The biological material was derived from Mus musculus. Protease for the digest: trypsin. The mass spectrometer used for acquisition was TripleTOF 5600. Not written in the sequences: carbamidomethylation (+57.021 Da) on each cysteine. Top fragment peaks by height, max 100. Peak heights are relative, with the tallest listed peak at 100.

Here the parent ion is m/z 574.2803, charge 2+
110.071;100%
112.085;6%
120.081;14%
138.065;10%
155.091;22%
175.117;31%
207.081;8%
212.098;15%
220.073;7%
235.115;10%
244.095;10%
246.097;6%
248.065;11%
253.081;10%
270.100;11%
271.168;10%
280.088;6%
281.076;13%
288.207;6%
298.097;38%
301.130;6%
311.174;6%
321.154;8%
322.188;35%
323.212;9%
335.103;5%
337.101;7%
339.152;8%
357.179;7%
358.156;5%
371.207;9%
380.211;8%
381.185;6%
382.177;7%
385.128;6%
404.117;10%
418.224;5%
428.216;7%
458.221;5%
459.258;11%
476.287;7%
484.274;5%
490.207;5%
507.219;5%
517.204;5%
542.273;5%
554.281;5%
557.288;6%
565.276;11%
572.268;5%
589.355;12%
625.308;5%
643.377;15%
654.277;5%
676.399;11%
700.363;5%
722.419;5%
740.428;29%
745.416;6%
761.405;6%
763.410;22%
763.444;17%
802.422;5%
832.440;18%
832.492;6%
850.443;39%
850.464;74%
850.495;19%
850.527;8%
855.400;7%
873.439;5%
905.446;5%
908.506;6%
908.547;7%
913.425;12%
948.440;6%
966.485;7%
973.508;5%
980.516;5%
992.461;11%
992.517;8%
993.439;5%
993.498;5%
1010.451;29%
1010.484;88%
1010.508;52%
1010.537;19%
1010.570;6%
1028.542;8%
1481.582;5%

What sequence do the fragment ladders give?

For the precursor at m/z 574.2803 in charge state 2+, the neutral mass is 1146.546 Da.

y ions: C-terminus first, starting mass water plus a proton (19.018):
y1 175.117: +156.099 = R
y2 288.207: +113.090 = L/I
y4 476.287: +188.080 = possibly G + M, or S + T
y6 676.399: +200.112 = possibly L/I + S, or T + V
y7 763.444: +87.045 = S
y8 850.464: +87.020 = S
y9 1010.484: +160.020 = C(+57.02)
Beyond the last y ion, up to the whole peptide (MH+): 137.07 = H

b ions, from the N-terminus, starting at a proton (1.007):
b2 298.097: +297.090 = possibly C(+57.02) + H
b3 385.128: +87.031 = S

Reading, N- to C-terminus: HCSS<gap 200.112><gap 188.080>LR (unresolved stretches are given as masses). L = Leu or Ile.

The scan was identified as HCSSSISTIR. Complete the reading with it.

SI weighs 200.116, for the gap of 200.112.
ST weighs 188.080, for the gap of 188.080.
Its calculated mass is 1146.545 Da, and the precursor gives 1146.546.

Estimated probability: 99%
Peak identities:
m/z 175.12: y1+ +R
m/z 288.21: y2+ +I
m/z 476.29: y4+ +ST
m/z 676.40: y6+ +SI
m/z 763.44: y7+ +S
m/z 850.46: y8+ +S
m/z 1010.48: y9+ +C
m/z 298.10: b2+ +HC
m/z 385.13: b3+ +S
m/z 459.26: y4-NH3+
m/z 745.42: y7-H2O+
m/z 832.44: y8-H2O+
m/z 280.09: b2-H2O+
m/z 654.28: b6-H2O+
m/z 270.10: a2+
m/z 565.28: parent-H2O++
m/z 335.10: internal CSS
m/z 110.07: Imm-H